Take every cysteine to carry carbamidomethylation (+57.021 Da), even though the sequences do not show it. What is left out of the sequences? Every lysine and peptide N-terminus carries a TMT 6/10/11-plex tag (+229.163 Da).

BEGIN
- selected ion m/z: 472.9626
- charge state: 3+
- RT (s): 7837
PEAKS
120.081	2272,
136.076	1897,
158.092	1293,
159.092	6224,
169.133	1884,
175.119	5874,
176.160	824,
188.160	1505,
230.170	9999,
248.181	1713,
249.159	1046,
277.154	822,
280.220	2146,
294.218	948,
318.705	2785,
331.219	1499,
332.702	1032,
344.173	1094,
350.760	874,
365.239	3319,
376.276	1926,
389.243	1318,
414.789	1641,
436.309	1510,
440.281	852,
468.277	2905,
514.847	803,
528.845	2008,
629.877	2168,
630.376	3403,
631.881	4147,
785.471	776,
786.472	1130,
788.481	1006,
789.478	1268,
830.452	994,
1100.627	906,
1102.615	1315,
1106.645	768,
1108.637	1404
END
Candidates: {"KLQDLWR": 0.60, "KIQEVWR": 0.35}
Peak assignments (best match):
m/z 158.092: y1-NH3
m/z 159.092: Imm-W
m/z 175.119: y1
m/z 230.170: intact tag
m/z 294.218: b1^2
m/z 344.173: y2-NH3
m/z 350.760: b2^2
m/z 414.789: b3^2
m/z 528.845: b5^2
m/z 830.452: y6

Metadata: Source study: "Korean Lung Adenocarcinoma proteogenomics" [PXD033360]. The analysed material came from Homo sapiens. The sample: material: lung tissue; clinical group: never-smoker lung adenocarcinoma without EGFR or ALK alteration; extract: tryptic peptides, high-pH reversed-phase fraction, global proteome; fraction: 2. Proteins were subjected to digestion with trypsin. Mass spectrometer: Q Exactive. Fragmentation method: HCD.